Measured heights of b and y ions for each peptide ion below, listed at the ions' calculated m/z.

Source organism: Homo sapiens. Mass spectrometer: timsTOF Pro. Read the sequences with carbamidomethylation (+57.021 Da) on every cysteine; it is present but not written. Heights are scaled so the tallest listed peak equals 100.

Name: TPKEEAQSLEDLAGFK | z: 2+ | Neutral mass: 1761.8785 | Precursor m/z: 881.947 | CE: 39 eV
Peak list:
979.509 38% (y9+)
871.416 36% (b8+)
784.384 32% (b7+)
779.393 28% (y7+)
656.325 14% (b6+)
650.351 47% (y6+)
585.288 74% (b5+)
535.324 17% (y5+)
456.245 50% (b4+)
422.240 55% (y4+)
351.203 39% (y3+)
327.203 87% (b3+)
294.181 100% (y2+)
//

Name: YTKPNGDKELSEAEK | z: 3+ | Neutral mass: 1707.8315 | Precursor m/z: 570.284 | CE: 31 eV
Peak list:
933.489 18% (y8+)
904.452 30% (b8+)
805.394 17% (y7+)
776.357 15% (b7+)
773.391 38% (y14++)
722.868 23% (y13++)
676.351 27% (y6+)
658.820 100% (y12++)
563.267 24% (y5+)
553.272 22% (y10++)
517.251 18% (b9++)
476.235 32% (y4+)
467.248 15% (y8++)
393.213 49% (b3+)
347.193 23% (y3+)
265.118 29% (b2+)
245.637 6% (b4++)
//

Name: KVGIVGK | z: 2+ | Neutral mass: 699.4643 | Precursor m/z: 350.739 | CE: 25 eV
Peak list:
572.377 100% (y6+)
554.366 64% (b6+)
473.308 71% (y5+)
398.276 44% (b4+)
303.203 68% (y3+)
285.192 69% (b3+)
204.134 62% (y2+)
//

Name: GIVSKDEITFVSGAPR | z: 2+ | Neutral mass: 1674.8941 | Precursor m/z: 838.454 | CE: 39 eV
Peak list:
1406.727 25% (y13+)
1404.737 9% (b14+)
1319.695 22% (y12+)
1191.600 76% (y11+)
1189.646 16% (b11+)
1090.578 7% (b10+)
1076.573 21% (y10+)
947.531 29% (y9+)
943.509 14% (b9+)
842.462 36% (b8+)
834.447 44% (y8+)
733.399 26% (y7+)
729.378 64% (b7+)
600.335 64% (b6+)
586.331 30% (y6+)
487.262 100% (y5+)
485.308 15% (b5+)
400.230 30% (y4+)
357.213 9% (b4+)
343.209 40% (y3+)
272.172 37% (y2+)
270.181 32% (b3+)
//

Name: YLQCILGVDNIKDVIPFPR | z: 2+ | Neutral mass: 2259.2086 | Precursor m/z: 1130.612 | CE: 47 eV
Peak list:
1582.895 49% (y14+)
1469.811 35% (y13+)
1313.721 15% (y11+)
1198.694 89% (y10+)
1084.651 65% (y9+)
1062.529 15% (b9+)
947.502 49% (b8+)
848.433 14% (b7+)
791.412 14% (b6+)
728.445 35% (y6+)
678.328 57% (b5+)
629.377 15% (y5+)
565.244 86% (b4+)
516.293 100% (y4+)
419.240 58% (y3+)
405.213 14% (b3+)
//

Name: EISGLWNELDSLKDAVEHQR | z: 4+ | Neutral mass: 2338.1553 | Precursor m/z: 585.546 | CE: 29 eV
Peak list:
982.506 11% (y8+)
976.995 10% (y16++)
920.453 8% (y15++)
854.411 64% (y7+)
827.413 16% (y14++)
770.392 19% (y13++)
743.383 88% (b13++)
739.385 34% (y6+)
705.870 38% (y12++)
686.351 10% (b6+)
668.347 10% (y5+)
649.328 8% (y11++)
591.815 22% (y10++)
569.279 100% (y4+)
548.299 54% (y9++)
491.757 19% (y8++)
440.236 10% (y3+)
303.178 10% (y2+)
//

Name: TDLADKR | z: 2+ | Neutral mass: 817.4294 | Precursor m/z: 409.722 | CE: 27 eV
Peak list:
717.389 68% (y6+)
644.325 27% (b6+)
602.362 25% (y5+)
516.230 38% (b5+)
489.278 53% (y4+)
418.241 28% (y3+)
401.203 74% (b4+)
303.214 100% (y2+)
217.082 78% (b2+)
//

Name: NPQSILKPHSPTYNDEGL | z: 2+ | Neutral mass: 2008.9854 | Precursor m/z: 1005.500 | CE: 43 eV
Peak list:
1357.638 26% (y12+)
1229.543 19% (y11+)
1132.491 6% (y10+)
1102.600 27% (b10+)
1015.568 15% (b9+)
995.432 11% (y9+)
908.400 15% (y8+)
878.509 13% (b8+)
811.347 14% (y7+)
781.457 100% (b7+)
710.299 26% (y6+)
653.362 24% (b6+)
547.236 37% (y5+)
540.278 38% (b5+)
427.194 39% (b4+)
340.162 30% (b3+)
318.166 37% (y3+)
212.103 33% (b2+)
//

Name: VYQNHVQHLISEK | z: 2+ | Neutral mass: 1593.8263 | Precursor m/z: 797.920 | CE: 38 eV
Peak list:
1232.653 29% (b10+)
1204.643 22% (y10+)
1119.569 27% (b9+)
1090.600 17% (y9+)
1006.485 19% (b8+)
953.541 37% (y8+)
869.426 25% (b7+)
854.473 17% (y7+)
741.368 38% (b6+)
726.414 40% (y6+)
642.299 35% (b5+)
589.356 72% (y5+)
505.241 32% (b4+)
476.271 50% (y4+)
391.198 34% (b3+)
363.187 100% (y3+)
276.155 49% (y2+)
263.139 19% (b2+)
//

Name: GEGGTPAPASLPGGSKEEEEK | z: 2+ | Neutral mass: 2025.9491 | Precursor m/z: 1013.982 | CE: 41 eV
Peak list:
1364.680 24% (b16+)
1089.506 23% (y10+)
992.453 26% (y9+)
938.458 30% (b11+)
825.374 30% (b10+)
791.378 100% (y6+)
738.342 89% (b9+)
663.283 25% (y5+)
570.252 26% (b7+)
402.162 47% (b5+)
//

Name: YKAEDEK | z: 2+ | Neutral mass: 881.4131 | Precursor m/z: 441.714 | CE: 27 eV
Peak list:
736.315 40% (b6+)
719.357 55% (y6+)
607.272 46% (b5+)
591.262 82% (y5+)
520.225 63% (y4+)
391.182 45% (y3+)
363.203 47% (b3+)
292.166 24% (b2+)
276.155 100% (y2+)
//

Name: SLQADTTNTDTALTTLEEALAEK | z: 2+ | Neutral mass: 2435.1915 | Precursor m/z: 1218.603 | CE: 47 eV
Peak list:
1219.544 76% (b12+)
1217.662 59% (y11+)
1047.459 51% (b10+)
717.341 34% (b7+)
660.356 34% (y6+)
616.294 46% (b6+)
515.246 70% (b5+)
460.277 79% (y4+)
400.219 69% (b4+)
347.193 100% (y3+)
329.182 34% (b3+)
//